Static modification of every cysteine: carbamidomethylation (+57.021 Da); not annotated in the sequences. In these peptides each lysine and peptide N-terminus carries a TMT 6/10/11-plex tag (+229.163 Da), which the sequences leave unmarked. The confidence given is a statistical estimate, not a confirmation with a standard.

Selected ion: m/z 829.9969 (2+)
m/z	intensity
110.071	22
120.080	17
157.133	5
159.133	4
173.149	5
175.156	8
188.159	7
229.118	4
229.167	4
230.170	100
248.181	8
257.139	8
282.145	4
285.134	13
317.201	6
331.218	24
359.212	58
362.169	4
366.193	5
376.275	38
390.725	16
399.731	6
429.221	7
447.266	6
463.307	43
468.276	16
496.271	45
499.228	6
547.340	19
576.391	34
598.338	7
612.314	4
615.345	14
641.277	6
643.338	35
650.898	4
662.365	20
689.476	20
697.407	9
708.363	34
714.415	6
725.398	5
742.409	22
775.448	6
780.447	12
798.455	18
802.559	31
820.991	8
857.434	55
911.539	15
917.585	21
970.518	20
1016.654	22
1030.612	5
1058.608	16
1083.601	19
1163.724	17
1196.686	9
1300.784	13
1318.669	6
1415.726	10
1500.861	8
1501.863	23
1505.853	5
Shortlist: {"EHFVDLLLSK": 0.99}
Modifications: only the fixed ones; Precursor error: -1.0 ppm; Share of listed intensity explained: 71%; Backbone bonds with an ion: 9 of 9; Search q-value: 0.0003; Residues whose order the peaks leave open: none
Annotated peaks: 110.071 imm H, 120.080 imm F, 229.118 internal-DL, 230.170 tag ion, 257.139 internal-HF-CO, 285.134 internal-HF, 331.218 a1, 359.212 b1, 362.169 internal-FVD, 376.275 y1, 429.221 b5^2, 463.307 y2, 468.276 a2, 496.271 b2, 499.228 internal-HFVD, 576.391 y3, 615.345 a3, 643.338 b3, 650.898 y9^2, 689.476 y4, 714.415 a4, 742.409 b4, 802.559 y5, 820.991 parent-H2O^2, 857.434 b5, 917.585 y6, 970.518 b6, 1016.654 y7, 1083.601 b7, 1163.724 y8, 1196.686 b8, 1300.784 y9

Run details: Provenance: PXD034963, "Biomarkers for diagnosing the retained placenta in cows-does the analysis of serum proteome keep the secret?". The sample was sourced from Bos taurus. The study asked whether the serum proteome of dairy cows reveals biomarkers of retained placenta. Serum collected 12-24 h after calving from 9 cows with retained placenta and 6 with physiologic puerperium was compared by TMT-labelled LC-MS/MS, with each run holding five samples plus a pooled internal standard. Recorded for this sample: material: serum; time: 12-24 h after calving; mixed groups: retained placenta and physiologic puerperium samples plus pooled internal standard. Proteins were digested with trypsin. Mass spectrometer: Q Exactive.